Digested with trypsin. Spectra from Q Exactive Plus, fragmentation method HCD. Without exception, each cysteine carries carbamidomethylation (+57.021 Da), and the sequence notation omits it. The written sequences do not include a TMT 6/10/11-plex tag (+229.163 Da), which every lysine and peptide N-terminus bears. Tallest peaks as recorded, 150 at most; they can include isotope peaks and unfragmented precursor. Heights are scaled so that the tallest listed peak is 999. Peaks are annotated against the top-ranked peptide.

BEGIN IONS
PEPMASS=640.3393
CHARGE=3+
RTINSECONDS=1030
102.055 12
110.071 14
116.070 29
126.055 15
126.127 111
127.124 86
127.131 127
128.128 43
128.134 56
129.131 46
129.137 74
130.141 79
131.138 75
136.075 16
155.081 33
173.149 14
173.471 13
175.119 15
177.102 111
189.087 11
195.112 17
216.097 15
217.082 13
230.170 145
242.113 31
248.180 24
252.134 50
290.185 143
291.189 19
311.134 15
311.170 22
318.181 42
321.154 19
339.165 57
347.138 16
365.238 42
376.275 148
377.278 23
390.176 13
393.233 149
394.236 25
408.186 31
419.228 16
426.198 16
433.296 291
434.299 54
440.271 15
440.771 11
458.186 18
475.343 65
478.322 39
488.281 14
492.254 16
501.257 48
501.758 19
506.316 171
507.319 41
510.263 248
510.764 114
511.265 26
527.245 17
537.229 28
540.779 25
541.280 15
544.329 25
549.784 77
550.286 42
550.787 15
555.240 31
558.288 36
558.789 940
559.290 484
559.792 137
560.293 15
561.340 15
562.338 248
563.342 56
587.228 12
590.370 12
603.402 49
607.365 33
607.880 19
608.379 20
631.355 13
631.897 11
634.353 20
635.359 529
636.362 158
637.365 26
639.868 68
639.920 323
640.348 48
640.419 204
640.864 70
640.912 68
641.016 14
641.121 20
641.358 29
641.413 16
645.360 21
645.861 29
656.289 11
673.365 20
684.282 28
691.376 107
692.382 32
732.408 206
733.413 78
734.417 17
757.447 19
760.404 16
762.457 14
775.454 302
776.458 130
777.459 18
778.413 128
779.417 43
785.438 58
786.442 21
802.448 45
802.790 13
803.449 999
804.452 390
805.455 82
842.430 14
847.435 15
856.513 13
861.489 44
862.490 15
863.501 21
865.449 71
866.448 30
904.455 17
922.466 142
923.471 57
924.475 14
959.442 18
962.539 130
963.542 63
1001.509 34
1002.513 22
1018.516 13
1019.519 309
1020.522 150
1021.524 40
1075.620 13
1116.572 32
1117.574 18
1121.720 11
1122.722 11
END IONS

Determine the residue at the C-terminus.
Lysine [K].

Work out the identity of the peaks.
immonium E: 102.055
reporter: 126.127
reporter: 127.124
reporter: 127.131
reporter: 128.128
reporter: 128.134
reporter: 129.131
reporter: 129.137
reporter: 130.141
reporter: 131.138
immonium Y: 136.075
internal PG: 155.081
internal SE-28: 189.087
internal PP: 195.112
internal SE: 217.082
cleaved tag: 230.170
internal PGS: 242.113
internal PPG: 252.134
internal PPGS: 339.165
a1: 365.238
y1: 376.275
y1+i: 377.278
b1: 393.233
b1+i: 394.236
internal PPGSS: 426.198
y2: 433.296
y2+i: 434.299
internal PGSSE: 458.186
a2: 478.322
y8-18^2: 501.257
y8-18^2+i: 501.758
b2: 506.316
b2+i: 507.319
y8^2: 510.263
y8^2+i: 510.764
y8^2+2i: 511.265
y3-18: 544.329
y9-18^2: 549.784
y9-18^2+i: 550.286
y9-18^2+2i: 550.787
internal PPGSSE: 555.240
y9^2: 558.789
y9^2+i: 559.290
y9^2+2i: 559.792
y9^2+3i: 560.293
y3: 562.338
y3+i: 563.342
internal PGSSEE: 587.228
a3: 607.365
b3: 635.359
b3+i: 636.362
b3+2i: 637.365
y4-18: 673.365
y4: 691.376
y4+i: 692.382
b4: 732.408
b4+i: 733.413
b4+2i: 734.417
y5-18: 760.404
a5: 775.454
a5+i: 776.458
a5+2i: 777.459
y5: 778.413
y5+i: 779.417
b5-18: 785.438
b5-18+i: 786.442
b5: 803.449
b5+i: 804.452
b5+2i: 805.455
y6-18: 847.435
y6: 865.449
y6+i: 866.448
y7-18: 904.455
y7: 922.466
y7+i: 923.471
y7+2i: 924.475
y8-18: 1001.509
y8-18+i: 1002.513
y8: 1019.519
y8+i: 1020.522
y8+2i: 1021.524
y9: 1116.572
y9+i: 1117.574

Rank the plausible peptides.
YIEPAPPGSSEEGK
ID confidence: 99%

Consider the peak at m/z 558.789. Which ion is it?
What appears at m/z 558.789 is y9^2, namely the last 9 residues (PPGSSEEGK), charge 2+.

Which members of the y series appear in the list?
y1, y2, y3, y4, y5, y6, y7, y8 and y9.

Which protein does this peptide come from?
Putative inorganic phosphate transporter protein (CTHT_0007540, G0RYQ7, Chaetomium thermophilum), residues 67 to 80.